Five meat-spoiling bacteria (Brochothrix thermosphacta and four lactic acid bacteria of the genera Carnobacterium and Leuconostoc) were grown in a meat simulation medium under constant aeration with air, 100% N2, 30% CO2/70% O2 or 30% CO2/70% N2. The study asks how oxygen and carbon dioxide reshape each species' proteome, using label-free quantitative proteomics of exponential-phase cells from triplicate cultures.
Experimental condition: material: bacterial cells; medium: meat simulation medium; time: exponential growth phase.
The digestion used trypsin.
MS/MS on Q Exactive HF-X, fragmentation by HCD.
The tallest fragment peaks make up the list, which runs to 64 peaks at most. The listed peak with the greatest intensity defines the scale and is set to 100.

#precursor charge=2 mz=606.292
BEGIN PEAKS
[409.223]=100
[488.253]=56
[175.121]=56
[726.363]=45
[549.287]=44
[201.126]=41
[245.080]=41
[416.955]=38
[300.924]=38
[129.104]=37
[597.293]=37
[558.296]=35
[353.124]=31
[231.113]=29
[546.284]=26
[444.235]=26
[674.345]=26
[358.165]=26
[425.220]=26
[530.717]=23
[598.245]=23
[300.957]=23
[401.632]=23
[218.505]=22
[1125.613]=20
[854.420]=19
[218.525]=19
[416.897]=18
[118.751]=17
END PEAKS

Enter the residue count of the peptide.
Residue count: 10.

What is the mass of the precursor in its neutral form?
1210.569 Da. Working: subtract the proton mass 1.00728 from the m/z, then multiply by 2.

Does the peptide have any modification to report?
No.

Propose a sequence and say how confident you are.
DELQHTPSER, 99%

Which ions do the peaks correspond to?
175.121 = y1, 488.253 = y4, 726.363 = y6, 854.420 = y7, 245.080 = b2, 358.165 = b3, 597.293 = parent-18^2

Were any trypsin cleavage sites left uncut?
Missed cleavages: none.